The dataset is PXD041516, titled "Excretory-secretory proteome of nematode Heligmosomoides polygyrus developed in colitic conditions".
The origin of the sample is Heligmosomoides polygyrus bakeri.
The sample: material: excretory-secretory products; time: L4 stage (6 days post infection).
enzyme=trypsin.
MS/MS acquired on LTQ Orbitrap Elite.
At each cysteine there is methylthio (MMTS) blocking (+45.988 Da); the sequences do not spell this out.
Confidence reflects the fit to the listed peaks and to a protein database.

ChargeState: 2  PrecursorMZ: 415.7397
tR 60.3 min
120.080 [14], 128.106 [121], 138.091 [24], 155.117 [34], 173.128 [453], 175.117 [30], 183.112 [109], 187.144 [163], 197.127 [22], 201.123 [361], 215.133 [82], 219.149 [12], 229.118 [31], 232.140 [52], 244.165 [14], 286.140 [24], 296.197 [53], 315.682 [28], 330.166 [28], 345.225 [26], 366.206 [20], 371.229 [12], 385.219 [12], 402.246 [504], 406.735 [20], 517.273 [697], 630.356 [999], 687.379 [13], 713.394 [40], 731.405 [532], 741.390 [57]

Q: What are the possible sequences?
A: VTLDGIGR, probability 99%

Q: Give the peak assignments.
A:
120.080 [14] [n/a], 128.106 [121] [n/a], 138.091 [24] [n/a], 155.117 [34] [n/a], 173.128 [453] [a2], 175.117 [30] [y1], 183.112 [109] [b2-H2O], 187.144 [163] [n/a], 197.127 [22] [n/a], 201.123 [361] [b2], 215.133 [82] [n/a], 219.149 [12] [n/a], 229.118 [31] [internal LD], 232.140 [52] [y2], 244.165 [14] [n/a], 286.140 [24] [internal LDG], 296.197 [53] [b3-H2O], 315.682 [28] [y6(2+)], 330.166 [28] [internal TLD], 345.225 [26] [y3], 366.206 [20] [y7(2+)], 371.229 [12] [n/a], 385.219 [12] [y4-NH3], 402.246 [504] [y4], 406.735 [20] [parent-H2O(2+)], 517.273 [697] [y5], 630.356 [999] [y6], 687.379 [13] [n/a], 713.394 [40] [y7-H2O], 731.405 [532] [y7], 741.390 [57] [n/a]

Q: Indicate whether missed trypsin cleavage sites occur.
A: Zero missed sites.

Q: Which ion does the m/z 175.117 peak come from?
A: What appears at m/z 175.117 is y1, namely the last residue (R), charge 1+.

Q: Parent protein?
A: Cystatin domain-containing protein (HPBE_LOCUS12496, A0A183FVV0), residues 86 to 93.

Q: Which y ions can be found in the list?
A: y1, y2, y3, y4, y5, y6 and y7.